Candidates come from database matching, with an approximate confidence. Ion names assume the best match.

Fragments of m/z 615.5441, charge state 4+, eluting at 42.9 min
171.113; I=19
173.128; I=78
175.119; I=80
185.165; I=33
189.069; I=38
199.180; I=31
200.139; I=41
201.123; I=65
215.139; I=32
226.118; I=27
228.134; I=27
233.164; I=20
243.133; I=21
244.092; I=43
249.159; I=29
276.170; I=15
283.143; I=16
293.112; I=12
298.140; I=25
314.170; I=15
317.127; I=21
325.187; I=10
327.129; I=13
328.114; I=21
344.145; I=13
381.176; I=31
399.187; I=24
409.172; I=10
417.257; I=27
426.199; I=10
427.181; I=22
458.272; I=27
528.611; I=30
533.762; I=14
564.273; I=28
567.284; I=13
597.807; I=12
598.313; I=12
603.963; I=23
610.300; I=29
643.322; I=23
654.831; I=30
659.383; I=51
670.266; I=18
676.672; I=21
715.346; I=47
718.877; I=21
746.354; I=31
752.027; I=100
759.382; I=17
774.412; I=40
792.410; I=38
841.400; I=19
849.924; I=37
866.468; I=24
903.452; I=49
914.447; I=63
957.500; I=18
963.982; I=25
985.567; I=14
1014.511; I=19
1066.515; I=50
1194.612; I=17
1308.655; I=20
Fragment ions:
y1 175.119
b2 189.069
b3 317.127
internal VED 344.145
y3 417.257
y12^3 528.611
y8^2 533.762
y9^2 597.807
y9^2+i 598.313
y10^2 654.831
y5 659.383
y16^3 676.672
y11^2 718.877
y6 774.412
y12^2 792.410
y13^2 849.924
y7 903.452
y14^2 914.447
y15^2 963.982
y16^2 1014.511
y8 1066.515
y9 1194.612
y10 1308.655
Leading candidate: GMQDTVEDFKNKYEDEINKR (confident, 99%)
Theoretical neutral mass: 2458.1435 Da
Error: +1.6 ppm
Bonds covered: 16 of 19

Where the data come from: Digest: trypsin. Data were collected on Q Exactive HF.